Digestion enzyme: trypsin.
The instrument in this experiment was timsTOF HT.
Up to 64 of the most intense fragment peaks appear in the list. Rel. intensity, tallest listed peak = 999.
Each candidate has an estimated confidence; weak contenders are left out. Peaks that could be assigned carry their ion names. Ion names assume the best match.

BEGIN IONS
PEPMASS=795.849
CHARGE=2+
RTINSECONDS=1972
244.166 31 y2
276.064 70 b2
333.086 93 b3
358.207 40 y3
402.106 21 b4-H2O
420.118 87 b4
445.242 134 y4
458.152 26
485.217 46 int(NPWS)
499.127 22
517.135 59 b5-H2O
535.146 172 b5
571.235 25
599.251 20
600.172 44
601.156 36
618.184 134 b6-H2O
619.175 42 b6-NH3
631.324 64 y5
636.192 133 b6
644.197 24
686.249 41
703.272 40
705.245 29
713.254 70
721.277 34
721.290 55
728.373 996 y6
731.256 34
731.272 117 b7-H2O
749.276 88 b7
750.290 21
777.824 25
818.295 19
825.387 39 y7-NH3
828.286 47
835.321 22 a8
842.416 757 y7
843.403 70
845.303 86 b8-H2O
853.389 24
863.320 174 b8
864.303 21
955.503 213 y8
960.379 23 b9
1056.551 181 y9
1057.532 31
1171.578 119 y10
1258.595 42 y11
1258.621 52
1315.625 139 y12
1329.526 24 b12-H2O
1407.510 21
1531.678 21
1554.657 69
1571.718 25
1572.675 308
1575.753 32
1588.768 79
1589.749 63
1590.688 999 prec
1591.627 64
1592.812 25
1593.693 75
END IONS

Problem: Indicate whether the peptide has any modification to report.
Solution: Yes, this peptide carries carbamidomethylation on C1 and deamidation on N2.

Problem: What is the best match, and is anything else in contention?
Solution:
1. C[Carbamidomethyl]N[Deamidated]GSDTINPWSNPK, 99%

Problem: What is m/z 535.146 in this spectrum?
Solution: m/z 535.146, ion b5, the first 5 residues (CNGSD), charge 1+.

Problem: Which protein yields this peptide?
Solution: T9SS C-terminal target domain-containing protein (D1631_17415, A0A3M7TKL3), residues 1158 to 1171 (other genes whose proteins hold it: 1).